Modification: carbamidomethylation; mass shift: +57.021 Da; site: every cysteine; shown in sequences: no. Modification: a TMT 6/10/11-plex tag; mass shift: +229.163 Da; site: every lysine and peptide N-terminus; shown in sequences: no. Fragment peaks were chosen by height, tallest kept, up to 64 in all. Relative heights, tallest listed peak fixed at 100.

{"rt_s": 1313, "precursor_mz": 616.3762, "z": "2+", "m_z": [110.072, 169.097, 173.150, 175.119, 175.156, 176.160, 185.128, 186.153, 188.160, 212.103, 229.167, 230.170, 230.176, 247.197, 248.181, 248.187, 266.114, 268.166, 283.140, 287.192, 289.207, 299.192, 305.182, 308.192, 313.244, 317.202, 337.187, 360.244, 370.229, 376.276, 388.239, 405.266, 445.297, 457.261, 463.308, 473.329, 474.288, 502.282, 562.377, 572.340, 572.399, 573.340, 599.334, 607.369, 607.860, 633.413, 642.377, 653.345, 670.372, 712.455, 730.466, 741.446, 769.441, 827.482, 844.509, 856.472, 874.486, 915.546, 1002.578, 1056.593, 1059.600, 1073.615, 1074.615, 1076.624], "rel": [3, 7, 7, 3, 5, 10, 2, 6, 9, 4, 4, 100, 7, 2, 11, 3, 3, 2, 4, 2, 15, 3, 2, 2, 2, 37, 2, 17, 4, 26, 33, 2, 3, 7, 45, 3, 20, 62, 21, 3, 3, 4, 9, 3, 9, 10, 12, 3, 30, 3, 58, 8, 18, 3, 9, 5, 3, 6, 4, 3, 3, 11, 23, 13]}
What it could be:
#1 SANPAVSK, probability 99%
Monoisotopic mass: 1230.7338 Da
Precursor mass error: +3.3 ppm
Share of listed intensity explained: 77%
Backbone bonds with an ion: 7 of 7
Protein: Golgin subfamily B member 1 (GOLGB1, Q14789)
Peak labels: 169.097 [internal PA]; 212.103 [internal NP]; 230.170 [cleaved tag]; 268.166 [internal PAV]; 283.140 [internal ANP]; 289.207 [a1]; 317.202 [b1]; 360.244 [a2]; 370.229 [b2-H2O]; 376.276 [y1]; 388.239 [b2]; 445.297 [y2-H2O]; 463.308 [y2]; 474.288 [a3]; 502.282 [b3]; 562.377 [y3]; 599.334 [b4]; 607.369 [parent-H2O^2]; 607.860 [parent-NH3^2]; 633.413 [y4]; 642.377 [a5]; 653.345 [b5-NH3]; 670.372 [b5]; 712.455 [y5-H2O]; 730.466 [y5]; 741.446 [a6]; 769.441 [b6]; 827.482 [y6-NH3]; 844.509 [y6]; 856.472 [b7]; 915.546 [y7]

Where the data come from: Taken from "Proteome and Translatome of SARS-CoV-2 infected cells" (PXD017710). The sample analysed here came from Homo sapiens. The sample: run type: fraction series; material: cells; fraction: 5. Protease for the digest: trypsin. The measurements used Q Exactive HF as the mass spectrometer and HCD for fragmentation.